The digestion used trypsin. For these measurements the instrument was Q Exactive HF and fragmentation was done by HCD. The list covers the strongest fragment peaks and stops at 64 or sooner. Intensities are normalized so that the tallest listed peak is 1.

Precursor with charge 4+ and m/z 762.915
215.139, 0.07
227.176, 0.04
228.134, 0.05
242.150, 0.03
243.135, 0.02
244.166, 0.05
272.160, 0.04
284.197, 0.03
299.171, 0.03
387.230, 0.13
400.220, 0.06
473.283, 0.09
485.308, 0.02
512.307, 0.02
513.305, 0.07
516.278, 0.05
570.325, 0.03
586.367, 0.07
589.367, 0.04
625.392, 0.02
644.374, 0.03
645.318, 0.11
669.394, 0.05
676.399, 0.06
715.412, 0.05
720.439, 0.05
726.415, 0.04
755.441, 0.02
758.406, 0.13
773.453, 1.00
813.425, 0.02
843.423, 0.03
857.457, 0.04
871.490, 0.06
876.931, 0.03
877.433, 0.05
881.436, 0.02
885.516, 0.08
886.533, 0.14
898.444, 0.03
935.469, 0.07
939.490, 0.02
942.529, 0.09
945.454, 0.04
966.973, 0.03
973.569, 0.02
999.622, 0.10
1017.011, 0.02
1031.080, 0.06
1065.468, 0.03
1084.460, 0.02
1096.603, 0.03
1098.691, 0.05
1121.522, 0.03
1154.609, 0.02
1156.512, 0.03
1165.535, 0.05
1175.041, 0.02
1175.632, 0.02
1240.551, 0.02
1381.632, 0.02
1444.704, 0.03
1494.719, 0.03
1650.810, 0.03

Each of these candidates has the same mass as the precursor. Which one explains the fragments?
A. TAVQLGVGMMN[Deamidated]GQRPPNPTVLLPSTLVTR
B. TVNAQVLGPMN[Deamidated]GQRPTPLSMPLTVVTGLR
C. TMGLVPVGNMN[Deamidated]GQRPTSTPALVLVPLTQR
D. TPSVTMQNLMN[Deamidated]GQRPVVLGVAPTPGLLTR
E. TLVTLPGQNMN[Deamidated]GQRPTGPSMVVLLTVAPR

A, sequence TAVQLGVGMMN[Deamidated]GQRPPNPTVLLPSTLVTR. The counts of b and y ions that match are 19 for A, 1 for B, 0 for C, 1 for D and 3 for E.

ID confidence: 98%
Annotated peaks: 589.367 is y5, 676.399 is y6 +S, 773.453 is y7 +P, 387.230 is y7++, 886.533 is y8 +L, 999.622 is y9 +L, 1098.691 is y10 +V, 973.569 is y18++, 1031.080 is y19++ +N[Deamidated], 1096.603 is y20++ +M, 272.160 is b3 +TAV, 400.220 is b4 +Q, 513.305 is b5 +L, 570.325 is b6 +G, 669.394 is b7 +V, 726.415 is b8 +G, 857.457 is b9 +M, 1444.704 is b14, 876.931 is b17++ +PPN, 755.441 is y7-H2O, 966.973 is b19-H2O++, 1017.011 is b20-NH3++, 244.166 is a3, 485.308 is a5, 758.406 is parent-H2O++++, 215.139 is internal TL, 227.176 is internal LL, 228.134 is internal VQ, 242.150 is internal QL, 299.171 is internal AVQ, 877.433 is b17++ 13C